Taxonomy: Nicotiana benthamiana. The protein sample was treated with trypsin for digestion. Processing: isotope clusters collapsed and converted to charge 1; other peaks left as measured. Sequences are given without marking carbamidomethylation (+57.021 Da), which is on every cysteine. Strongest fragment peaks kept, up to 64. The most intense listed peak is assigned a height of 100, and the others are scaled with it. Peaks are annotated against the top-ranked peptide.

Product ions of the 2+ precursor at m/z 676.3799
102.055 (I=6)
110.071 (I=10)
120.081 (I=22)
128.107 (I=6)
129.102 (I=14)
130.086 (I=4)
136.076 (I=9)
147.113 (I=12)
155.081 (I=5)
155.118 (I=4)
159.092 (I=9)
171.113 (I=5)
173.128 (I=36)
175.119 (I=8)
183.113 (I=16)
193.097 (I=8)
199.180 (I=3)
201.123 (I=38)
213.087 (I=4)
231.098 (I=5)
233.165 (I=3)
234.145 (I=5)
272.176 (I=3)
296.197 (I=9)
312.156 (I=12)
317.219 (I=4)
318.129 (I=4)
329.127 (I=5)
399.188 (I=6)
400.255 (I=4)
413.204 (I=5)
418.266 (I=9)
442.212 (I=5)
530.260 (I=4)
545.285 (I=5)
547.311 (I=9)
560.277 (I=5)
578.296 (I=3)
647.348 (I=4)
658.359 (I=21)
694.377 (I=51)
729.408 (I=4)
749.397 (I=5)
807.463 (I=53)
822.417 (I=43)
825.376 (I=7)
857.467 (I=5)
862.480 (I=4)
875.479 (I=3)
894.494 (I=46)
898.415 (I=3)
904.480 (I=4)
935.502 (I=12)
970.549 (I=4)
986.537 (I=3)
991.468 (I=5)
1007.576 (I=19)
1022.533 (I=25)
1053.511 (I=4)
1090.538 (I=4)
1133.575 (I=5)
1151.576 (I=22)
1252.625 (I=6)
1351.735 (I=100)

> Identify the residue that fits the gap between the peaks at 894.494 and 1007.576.
The two peaks differ by 113.082; this matches leucine or isoleucine (L/I), residue mass 113.084.

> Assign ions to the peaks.
y(1) = 147.113; y(3) = 317.219; y(4) = 418.266; y(5) = 547.311; y(6) = 694.377; y(7) = 807.463; y(8) = 894.494; y(9) = 1007.576; y(1)-H2O = 129.102; y(1)-NH3 = 130.086; y(4)-H2O = 400.255; imm E = 102.055; imm F = 120.081

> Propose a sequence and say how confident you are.
DTKLSIFETGIK (0.99)

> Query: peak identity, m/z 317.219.
m/z 317.219 is y(3): the last 3 residues (GIK), charge 1+.